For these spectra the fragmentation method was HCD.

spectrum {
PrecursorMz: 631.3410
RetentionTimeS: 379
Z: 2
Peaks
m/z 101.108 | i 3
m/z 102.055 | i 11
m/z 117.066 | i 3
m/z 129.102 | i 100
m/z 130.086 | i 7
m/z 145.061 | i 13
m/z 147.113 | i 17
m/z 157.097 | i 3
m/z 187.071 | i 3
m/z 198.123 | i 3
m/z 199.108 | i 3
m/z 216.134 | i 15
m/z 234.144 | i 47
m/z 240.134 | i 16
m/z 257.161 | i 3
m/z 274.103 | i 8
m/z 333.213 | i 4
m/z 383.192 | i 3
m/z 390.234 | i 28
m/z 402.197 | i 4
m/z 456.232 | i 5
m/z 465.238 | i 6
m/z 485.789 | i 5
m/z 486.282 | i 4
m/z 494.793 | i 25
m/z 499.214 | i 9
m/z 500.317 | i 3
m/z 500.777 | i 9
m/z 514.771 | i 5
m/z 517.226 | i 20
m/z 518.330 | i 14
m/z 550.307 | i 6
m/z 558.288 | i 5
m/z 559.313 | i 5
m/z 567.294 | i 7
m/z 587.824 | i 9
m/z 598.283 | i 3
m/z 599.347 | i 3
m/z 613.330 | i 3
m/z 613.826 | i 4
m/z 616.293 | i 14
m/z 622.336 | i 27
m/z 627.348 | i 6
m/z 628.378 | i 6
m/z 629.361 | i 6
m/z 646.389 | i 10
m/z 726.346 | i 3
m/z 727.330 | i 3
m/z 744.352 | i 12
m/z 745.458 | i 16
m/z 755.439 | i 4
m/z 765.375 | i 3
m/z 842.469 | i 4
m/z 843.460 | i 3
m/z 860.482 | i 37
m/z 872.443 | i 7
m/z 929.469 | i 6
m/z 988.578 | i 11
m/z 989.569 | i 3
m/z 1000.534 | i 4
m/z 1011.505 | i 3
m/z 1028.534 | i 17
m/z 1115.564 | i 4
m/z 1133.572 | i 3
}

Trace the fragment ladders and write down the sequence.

Since the precursor at m/z 631.3410 has charge 2+, its neutral mass is 1260.667 Da.

Beginning at water plus a proton (19.018), read the y ions from the C-terminus:
y1 147.113: +128.095 = K
y2 234.144: +87.031 = S
y3 333.213: +99.069 = V
y4 390.234: +57.021 = G
y5 518.330: +128.096 = K
y6 646.389: +128.059 = Q
y7 745.458: +99.069 = V
y8 860.482: +115.024 = D
y9 988.578: +128.096 = K
Remaining mass between the last y ion and MH+: 273.10 = possibly C(+57.02) + L/I, or S + W (order not shown)

b series | from N-terminus | start H+ (1.007):
b2 145.061: +144.054 = possibly G + S (order not shown)
b3 274.103: +129.042 = E
b4 402.197: +128.094 = K
b5 517.226: +115.029 = D
b6 616.293: +99.067 = V
b7 744.352: +128.059 = Q
b8 872.443: +128.091 = K
b9 929.469: +57.026 = G
b10 1028.534: +99.065 = V
b11 1115.564: +87.030 = S
MH+ - H2O - last b ion: 128.10 = K

Putting the steps together: [gap 144.054]EKDVQKGVSK. This is not a full sequence.

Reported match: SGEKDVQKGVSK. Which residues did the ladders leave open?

SG accounts for the 144.054 gap (calc. 144.053).
Its calculated mass is 1260.667 Da, and the precursor gives 1260.667.

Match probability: 99%
Peaks accounted for:
147.113 → y1
234.144 → y2
333.213 → y3
390.234 → y4
518.330 → y5
646.389 → y6
745.458 → y7
860.482 → y8
988.578 → y9
494.793 → y9 2+
559.313 → y10 2+
587.824 → y11 2+
145.061 → b2
274.103 → b3
402.197 → b4
517.226 → b5
616.293 → b6
744.352 → b7
872.443 → b8
929.469 → b9
465.238 → b9 2+
1028.534 → b10
514.771 → b10 2+
1115.564 → b11
558.288 → b11 2+
129.102 → y1-H2O
130.086 → y1-NH3
216.134 → y2-H2O
500.317 → y5-H2O
628.378 → y6-H2O
629.361 → y6-NH3
842.469 → y8-H2O
843.460 → y8-NH3
485.789 → y9-H2O 2+
486.282 → y9-NH3 2+
550.307 → y10-H2O 2+
499.214 → b5-H2O
598.283 → b6-H2O
726.346 → b7-H2O
727.330 → b7-NH3
456.232 → b9-H2O 2+
1011.505 → b10-NH3
117.066 → a2
622.336 → precursor-H2O 2+
157.097 → GV internal
187.071 → GE internal
257.161 → QK internal
101.108 → imm(K)
102.055 → imm(E)